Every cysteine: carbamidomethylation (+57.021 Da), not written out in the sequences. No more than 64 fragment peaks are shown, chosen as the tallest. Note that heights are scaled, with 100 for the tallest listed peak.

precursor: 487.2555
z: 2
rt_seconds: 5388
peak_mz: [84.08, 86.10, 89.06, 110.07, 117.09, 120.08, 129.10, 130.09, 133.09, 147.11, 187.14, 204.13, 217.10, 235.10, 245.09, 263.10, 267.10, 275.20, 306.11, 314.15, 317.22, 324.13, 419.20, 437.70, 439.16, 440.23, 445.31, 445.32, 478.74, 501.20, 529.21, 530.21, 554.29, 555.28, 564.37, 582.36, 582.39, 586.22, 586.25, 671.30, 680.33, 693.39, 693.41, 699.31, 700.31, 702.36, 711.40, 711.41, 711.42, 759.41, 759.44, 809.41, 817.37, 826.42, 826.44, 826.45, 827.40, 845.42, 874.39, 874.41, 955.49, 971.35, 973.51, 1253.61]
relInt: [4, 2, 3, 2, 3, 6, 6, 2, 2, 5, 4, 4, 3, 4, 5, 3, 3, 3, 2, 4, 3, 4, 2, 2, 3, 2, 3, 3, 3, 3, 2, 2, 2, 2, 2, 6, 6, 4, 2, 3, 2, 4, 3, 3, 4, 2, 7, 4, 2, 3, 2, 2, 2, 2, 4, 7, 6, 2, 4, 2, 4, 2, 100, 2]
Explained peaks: {"147.11": "y1 +K", "275.20": "y2 +K", "445.32": "y4 +GL", "582.36": "y5 +H", "711.41": "y6 +E", "826.44": "y7 +D", "263.10": "b2 +FD", "529.21": "b4 +EH", "586.22": "b5 +G", "699.31": "b6 +L", "827.40": "b7 +K", "129.10": "y1-H2O", "130.09": "y1-NH3", "693.41": "y6-H2O", "245.09": "b2-H2O", "809.41": "b7-H2O", "235.10": "a2", "501.20": "a4", "478.74": "parent-NH3++", "324.13": "int EHG", "439.16": "int DEHG", "86.10": "L/I immonium", "110.07": "H immonium", "120.08": "F immonium"}
Candidate: FDEHGLKK, probability 0.99
Modified residues: none | Monoisotopic mass: 972.5029 Da | Mass error: -6.6 ppm | Cleavages seen: 7 of 7 | Protein match: Ribonuclease J (rnj, P56185) | Residues: 240-247 | Organism: Helicobacter pylori | Neutral mass: 972.496 Da | Stretches of unproven order: none

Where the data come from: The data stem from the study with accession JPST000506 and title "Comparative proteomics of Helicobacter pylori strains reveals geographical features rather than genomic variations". The sample: organism: Helicobacter pylori. Protease used: trypsin.